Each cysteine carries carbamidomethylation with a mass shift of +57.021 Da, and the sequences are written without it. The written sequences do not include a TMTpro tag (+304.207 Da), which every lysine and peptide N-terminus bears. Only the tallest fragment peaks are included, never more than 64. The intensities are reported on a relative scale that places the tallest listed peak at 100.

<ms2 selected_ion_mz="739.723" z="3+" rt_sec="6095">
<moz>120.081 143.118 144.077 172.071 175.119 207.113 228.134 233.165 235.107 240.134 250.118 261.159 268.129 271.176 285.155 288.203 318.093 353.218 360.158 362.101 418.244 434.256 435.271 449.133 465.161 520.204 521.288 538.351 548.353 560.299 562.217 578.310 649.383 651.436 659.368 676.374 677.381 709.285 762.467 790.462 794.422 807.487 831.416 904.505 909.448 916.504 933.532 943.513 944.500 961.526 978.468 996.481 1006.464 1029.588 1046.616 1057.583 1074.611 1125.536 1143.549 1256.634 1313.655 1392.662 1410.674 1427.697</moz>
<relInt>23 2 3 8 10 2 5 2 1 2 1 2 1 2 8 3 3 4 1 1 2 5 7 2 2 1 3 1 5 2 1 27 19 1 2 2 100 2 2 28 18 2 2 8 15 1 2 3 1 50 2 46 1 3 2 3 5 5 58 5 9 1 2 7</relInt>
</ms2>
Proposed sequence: ESGVINGLFSDDMLFLR, probability 0.99
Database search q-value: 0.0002
Labelled peaks: 175.119 y1, 288.203 y2, 435.271 y3, 548.353 y4, 794.422 y6, 909.448 y7, 996.481 y8, 1143.549 y9, 1256.634 y10, 1313.655 y11, 1427.697 y12, 434.256 b1, 521.288 b2, 578.310 b3, 677.381 b4, 790.462 b5, 904.505 b6, 961.526 b7, 1074.611 b8, 271.176 y2-NH3, 418.244 y3-NH3, 978.468 y8-H2O, 1125.536 y9-H2O, 1410.674 y12-NH3, 560.299 b3-H2O, 659.368 b4-H2O, 943.513 b7-H2O, 944.500 b7-NH3, 1057.583 b8-NH3, 649.383 a4, 762.467 a5, 933.532 a7, 1046.616 a8, 144.077 int. NG-CO, 172.071 int. NG, 207.113 int. FS-CO, 228.134 int. IN, 233.165 int. LF-CO, 235.107 int. FS, 261.159 int. LF, 285.155 int. ING, 318.093 int. SDD, 360.158 int. DML, 362.101 int. DDM, 449.133 int. SDDM, 465.161 int. FSDD, 120.081 imm(F)

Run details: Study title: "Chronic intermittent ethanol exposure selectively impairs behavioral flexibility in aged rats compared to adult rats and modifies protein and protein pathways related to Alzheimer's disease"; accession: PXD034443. Material from Rattus norvegicus was analysed. Sample details: material: hippocampus; time: aged (70 weeks old at start); tmt mix: ethanol gavage and water gavage rats; fraction: 17. Digest: trypsin. Data acquired on Q Exactive HF.